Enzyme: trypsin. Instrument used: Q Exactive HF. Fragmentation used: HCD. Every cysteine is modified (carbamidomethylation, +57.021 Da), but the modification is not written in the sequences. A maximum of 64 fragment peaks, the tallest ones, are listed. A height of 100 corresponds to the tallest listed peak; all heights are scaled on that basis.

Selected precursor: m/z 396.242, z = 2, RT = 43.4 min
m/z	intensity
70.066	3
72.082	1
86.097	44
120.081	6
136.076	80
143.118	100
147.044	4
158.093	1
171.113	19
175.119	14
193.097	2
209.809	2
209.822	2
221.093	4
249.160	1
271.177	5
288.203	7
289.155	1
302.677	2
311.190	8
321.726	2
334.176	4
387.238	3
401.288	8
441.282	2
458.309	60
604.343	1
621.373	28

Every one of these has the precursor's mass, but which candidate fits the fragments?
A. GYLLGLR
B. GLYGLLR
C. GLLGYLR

B, i.e. GLYGLLR.

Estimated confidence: near certain
Identified fragments: L/I immonium = 86.097 | Y immonium = 136.076 | a(2) = 143.118 | y(1)-NH3 = 158.093 | b(2) = 171.113 | y(1) = 175.119 | int YG-CO = 193.097 | int YG = 221.093 | y(2)-NH3 = 271.177 | y(2) = 288.203 | y(5)-NH3++ = 302.677 | y(5)++ = 311.190 | b(3) = 334.176 | parent-H2O++ = 387.238 | y(3) = 401.288 | y(4)-NH3 = 441.282 | y(4) = 458.309 | y(5)-NH3 = 604.343 | y(5) = 621.373